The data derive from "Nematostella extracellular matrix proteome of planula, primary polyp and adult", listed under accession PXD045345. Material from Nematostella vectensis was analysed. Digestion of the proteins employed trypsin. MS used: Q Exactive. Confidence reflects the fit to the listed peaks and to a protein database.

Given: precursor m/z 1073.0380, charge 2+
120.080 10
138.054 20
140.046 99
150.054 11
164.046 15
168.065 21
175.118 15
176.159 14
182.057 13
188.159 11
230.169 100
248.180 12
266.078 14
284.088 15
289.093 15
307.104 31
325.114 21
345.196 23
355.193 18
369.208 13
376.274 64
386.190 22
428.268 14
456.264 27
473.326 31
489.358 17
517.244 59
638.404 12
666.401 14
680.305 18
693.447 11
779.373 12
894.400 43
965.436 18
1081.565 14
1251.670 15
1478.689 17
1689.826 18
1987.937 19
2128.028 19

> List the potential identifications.
#1 [+229.1629]-DGDYVDAVNC[+57.0215]NGFIK[+229.1629]	very strong, 99%

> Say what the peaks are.
m/z 120.080: Imm-F
m/z 230.169: tag ion
m/z 345.196: b1
m/z 376.274: y1
m/z 489.358: y2
m/z 517.244: b3
m/z 680.305: b4
m/z 693.447: y4
m/z 779.373: b5
m/z 894.400: b6
m/z 965.436: b7
m/z 1081.565: y7
m/z 1251.670: y9

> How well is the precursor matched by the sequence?
The calculated m/z equals 1073.0380; accordingly, the error equals 0.0 ppm.

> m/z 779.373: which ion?
Peak m/z 779.373 -> b5: the first 5 residues (DGDYV), charge 1+.

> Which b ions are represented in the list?
b1, b3, b4, b5, b6 and b7.

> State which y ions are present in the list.
y1, y2, y4, y7 and y9.